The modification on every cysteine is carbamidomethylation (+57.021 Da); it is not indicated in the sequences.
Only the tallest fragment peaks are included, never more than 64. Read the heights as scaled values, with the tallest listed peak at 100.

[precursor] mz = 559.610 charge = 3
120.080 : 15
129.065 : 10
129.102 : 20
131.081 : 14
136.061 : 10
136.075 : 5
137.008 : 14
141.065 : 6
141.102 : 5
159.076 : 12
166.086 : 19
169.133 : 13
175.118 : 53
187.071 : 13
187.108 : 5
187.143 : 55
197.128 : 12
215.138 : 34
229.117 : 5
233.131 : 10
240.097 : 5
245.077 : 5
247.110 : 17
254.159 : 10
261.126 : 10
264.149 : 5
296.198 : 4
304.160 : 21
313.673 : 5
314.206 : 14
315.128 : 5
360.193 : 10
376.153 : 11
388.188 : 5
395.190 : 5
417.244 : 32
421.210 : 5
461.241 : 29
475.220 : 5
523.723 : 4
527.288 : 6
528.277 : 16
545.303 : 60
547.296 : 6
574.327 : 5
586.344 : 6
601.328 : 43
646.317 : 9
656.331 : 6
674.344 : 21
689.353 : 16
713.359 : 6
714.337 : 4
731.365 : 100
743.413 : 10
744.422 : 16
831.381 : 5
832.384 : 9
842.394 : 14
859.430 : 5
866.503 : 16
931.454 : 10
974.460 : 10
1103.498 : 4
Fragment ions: y1 +R = 175.118 | y2 +E = 304.160 | y3 +L = 417.244 | y4 +Q = 545.303 | y5 +E = 674.344 | y6 +G = 731.365 | y7 +Q = 859.430 | y9 +DE = 1103.498 | b2 +TL = 215.138 | b3 +V = 314.206 | b4 +M(ox) = 461.241 | b5 +L = 574.327 | b6 +D = 689.353 | y4-H2O = 527.288 | y4-NH3 = 528.277 | y4-H2O²⁺ = 264.149 | y5-H2O = 656.331 | y6-H2O = 713.359 | y6-NH3 = 714.337 | y7-NH3 = 842.394 | y7-H2O²⁺ = 421.210 | b2-H2O = 197.128 | b3-H2O = 296.198 | a2 = 187.143 | int. GE-CO = 159.076 | int. GE = 187.071 | int. LD = 229.117 | int. M(ox)L-CO = 233.131 | int. DE = 245.077 | int. VM(ox) = 247.110 | int. M(ox)L = 261.126 | int. EQG = 315.128 | int. LVM(ox) = 360.193 | int. M(ox)LD = 376.153 | int. VM(ox)LD = 475.220
Possible peptides:
* TLVM(ox)LDEQGEQLER	0.99
Modifications: oxidation on M4
Molecular formula: C69H117N19O27S
Calculated monoisotopic mass: 1675.8087 Da
Intensity explained: 67%
Bonds covered: 12 of 13
Precursor neutral mass: 1675.808 Da
Residues whose order the peaks leave open: T1-L2

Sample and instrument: The study covers Macaca mulatta and Rattus norvegicus. Peptides were generated by digestion with trypsin. The instrument in this experiment was Q Exactive.